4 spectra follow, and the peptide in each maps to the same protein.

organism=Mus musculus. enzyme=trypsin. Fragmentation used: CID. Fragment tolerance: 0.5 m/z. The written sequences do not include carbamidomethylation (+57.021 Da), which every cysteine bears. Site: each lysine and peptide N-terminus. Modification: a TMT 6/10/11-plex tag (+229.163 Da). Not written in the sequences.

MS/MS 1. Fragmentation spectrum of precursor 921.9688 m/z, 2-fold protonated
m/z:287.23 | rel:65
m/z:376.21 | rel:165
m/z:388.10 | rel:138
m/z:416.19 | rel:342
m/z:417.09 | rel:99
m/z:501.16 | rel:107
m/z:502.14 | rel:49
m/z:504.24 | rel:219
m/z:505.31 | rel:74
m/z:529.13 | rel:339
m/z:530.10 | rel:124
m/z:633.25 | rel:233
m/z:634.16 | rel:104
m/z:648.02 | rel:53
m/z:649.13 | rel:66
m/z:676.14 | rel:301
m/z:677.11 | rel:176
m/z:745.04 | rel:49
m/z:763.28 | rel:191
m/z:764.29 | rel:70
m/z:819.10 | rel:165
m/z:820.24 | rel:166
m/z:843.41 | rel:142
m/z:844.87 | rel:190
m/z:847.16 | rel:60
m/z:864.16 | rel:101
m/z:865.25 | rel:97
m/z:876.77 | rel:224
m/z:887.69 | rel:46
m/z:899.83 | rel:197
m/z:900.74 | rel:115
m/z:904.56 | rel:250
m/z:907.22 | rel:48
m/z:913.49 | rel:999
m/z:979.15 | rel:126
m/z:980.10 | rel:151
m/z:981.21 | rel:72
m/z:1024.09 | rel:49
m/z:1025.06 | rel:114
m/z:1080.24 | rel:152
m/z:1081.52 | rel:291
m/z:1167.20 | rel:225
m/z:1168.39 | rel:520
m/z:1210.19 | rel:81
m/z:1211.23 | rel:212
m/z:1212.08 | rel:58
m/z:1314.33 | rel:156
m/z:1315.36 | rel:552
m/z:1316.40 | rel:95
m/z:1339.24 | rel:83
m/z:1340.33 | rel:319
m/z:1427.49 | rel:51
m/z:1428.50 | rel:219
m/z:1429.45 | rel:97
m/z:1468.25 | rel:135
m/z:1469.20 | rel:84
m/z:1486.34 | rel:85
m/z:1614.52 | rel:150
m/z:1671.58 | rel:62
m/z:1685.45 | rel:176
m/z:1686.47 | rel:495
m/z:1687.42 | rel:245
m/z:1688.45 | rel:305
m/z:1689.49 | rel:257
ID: GEIFSTCGEEQK, probability 99%
Annotation:
416.19,b2
529.13,b3
676.14,b4
1081.52,b8
633.25,y3
1167.20,y8
504.24,y2
763.28,b5
819.10,y5
376.21,y1
1314.33,y9
1080.24,y7
388.10,a2
979.15,y6
530.10,b3 iso1
501.16,a3
634.16,y3 iso1
864.16,b6
417.09,b2 iso1
1339.24,b10
505.31,y2 iso1
764.29,b5 iso1
287.23,b1
1427.49,y10

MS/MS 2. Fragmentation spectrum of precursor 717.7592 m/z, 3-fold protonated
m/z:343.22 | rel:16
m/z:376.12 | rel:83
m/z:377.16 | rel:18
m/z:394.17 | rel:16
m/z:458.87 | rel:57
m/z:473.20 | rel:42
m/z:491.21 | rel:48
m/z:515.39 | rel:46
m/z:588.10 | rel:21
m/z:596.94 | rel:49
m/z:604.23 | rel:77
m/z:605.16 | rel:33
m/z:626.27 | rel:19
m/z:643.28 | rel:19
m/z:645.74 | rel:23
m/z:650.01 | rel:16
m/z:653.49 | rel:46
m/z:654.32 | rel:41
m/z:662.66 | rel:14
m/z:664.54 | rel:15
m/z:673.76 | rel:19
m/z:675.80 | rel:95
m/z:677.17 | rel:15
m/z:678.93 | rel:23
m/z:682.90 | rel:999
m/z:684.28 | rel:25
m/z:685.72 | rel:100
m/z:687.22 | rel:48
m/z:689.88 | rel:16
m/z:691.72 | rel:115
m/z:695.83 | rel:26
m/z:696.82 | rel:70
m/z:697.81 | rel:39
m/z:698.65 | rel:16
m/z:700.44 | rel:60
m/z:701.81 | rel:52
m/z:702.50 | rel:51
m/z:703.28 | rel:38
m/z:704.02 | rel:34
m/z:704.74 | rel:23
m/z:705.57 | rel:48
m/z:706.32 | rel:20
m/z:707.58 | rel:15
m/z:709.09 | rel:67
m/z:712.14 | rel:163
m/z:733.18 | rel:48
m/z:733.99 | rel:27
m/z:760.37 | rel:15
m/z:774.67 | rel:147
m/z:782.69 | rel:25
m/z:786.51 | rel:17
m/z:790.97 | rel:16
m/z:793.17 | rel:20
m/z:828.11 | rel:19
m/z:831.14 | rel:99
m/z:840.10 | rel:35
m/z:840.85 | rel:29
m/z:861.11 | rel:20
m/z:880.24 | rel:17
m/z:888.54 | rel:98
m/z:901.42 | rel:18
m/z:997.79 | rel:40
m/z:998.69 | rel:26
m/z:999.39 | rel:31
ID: AKEEIYNQLLDK, probability 99%
Annotation:
682.90,y9++
774.67,b9++
831.14,b10++
888.54,b11++
376.12,y1
604.23,y3
596.94,b6++
491.21,y2
473.20,y2-H2O
605.16,y3 iso1
377.16,y1 iso1

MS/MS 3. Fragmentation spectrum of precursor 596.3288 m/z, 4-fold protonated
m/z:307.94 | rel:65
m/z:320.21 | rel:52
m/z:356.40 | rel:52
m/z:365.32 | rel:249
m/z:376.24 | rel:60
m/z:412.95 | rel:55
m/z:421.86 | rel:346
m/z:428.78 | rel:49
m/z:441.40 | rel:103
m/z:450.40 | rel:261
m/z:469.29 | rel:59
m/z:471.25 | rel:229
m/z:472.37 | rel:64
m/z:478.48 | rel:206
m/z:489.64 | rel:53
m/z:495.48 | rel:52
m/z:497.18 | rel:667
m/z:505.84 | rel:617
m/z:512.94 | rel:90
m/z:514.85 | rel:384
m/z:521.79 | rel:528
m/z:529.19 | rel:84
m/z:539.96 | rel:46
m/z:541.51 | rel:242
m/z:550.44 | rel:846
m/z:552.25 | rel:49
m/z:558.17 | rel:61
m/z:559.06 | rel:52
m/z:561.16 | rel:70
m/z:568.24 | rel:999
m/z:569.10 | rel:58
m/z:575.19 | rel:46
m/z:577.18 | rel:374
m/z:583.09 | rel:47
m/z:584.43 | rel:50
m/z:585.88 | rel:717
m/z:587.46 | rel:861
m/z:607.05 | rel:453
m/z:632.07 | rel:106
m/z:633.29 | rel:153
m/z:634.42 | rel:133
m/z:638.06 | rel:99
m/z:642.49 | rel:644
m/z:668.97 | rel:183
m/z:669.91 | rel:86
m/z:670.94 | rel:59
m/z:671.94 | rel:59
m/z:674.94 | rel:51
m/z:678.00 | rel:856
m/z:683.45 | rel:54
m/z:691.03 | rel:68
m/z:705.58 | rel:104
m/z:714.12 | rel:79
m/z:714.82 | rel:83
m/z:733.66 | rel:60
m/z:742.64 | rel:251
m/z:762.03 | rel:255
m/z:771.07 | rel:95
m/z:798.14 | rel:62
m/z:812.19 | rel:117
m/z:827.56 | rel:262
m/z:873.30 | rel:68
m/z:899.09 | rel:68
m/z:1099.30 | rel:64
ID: GALPDDTEALQSLIDTHK, probability 99%
Annotation:
568.24,b4
678.00,y10++
550.44,b9++
585.88,y8++
642.49,y9++
521.79,y7++
607.05,b10++
421.86,y5++
827.56,b14++
450.40,b7++
762.03,b13-H2O++
742.64,y11++
365.32,y4++
541.51,b9-H2O++
471.25,b3
478.48,y6++
668.97,y10-H2O++
705.58,b12-H2O++
638.06,y15+++
771.07,b13++
529.19,y12+++
714.82,b12++
472.37,b3 iso1
376.24,y1
569.10,b4 iso1
683.45,b5

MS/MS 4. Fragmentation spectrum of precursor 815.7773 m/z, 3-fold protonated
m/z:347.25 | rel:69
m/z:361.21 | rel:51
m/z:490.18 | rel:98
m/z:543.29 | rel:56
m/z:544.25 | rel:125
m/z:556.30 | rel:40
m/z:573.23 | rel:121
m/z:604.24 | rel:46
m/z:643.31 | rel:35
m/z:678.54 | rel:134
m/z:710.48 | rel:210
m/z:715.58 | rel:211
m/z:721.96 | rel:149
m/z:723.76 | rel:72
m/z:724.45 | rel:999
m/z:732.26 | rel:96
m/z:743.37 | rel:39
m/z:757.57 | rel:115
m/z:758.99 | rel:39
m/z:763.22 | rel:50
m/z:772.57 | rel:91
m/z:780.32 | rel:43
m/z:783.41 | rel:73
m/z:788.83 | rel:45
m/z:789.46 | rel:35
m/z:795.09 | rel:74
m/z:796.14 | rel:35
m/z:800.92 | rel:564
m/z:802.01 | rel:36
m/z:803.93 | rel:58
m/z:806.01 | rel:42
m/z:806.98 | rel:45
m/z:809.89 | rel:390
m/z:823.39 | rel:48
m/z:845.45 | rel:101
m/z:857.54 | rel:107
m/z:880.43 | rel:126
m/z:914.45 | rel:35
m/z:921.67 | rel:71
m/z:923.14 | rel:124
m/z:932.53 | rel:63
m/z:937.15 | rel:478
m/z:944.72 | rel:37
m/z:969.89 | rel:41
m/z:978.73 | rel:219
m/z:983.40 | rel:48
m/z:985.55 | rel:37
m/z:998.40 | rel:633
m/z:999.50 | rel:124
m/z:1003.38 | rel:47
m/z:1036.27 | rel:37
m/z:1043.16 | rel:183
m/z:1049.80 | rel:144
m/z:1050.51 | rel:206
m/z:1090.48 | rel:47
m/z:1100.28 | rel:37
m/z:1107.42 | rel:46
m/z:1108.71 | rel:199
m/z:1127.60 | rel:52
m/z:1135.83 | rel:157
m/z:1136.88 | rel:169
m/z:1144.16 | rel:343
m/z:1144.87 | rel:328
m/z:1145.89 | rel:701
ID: MENQLSASKPTGGLPETAR, probability 99%
Annotation:
724.45,b9++
998.40,y10
800.92,y14++
937.15,b14++
809.89,prec-H2O+++
978.73,y17++
715.58,b9-H2O++
1050.51,b16++
1043.16,y18++
721.96,y12++
678.54,y11++
880.43,b13++
999.50,y10 iso1
573.23,y5
757.57,y13++
857.54,y15++
845.45,b5
490.18,b2
732.26,b4
783.41,y8-NH3
921.67,y16++
347.25,y3
932.53,b6
361.21,b1
823.39,b11++
1003.38,b7
1090.48,b8
604.24,b3
556.30,y5-NH3
743.37,y7
914.45,b6-H2O

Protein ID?
Microtubule-actin cross-linking factor 1, isoforms 6/7 (Macf1, Q69ZZ9).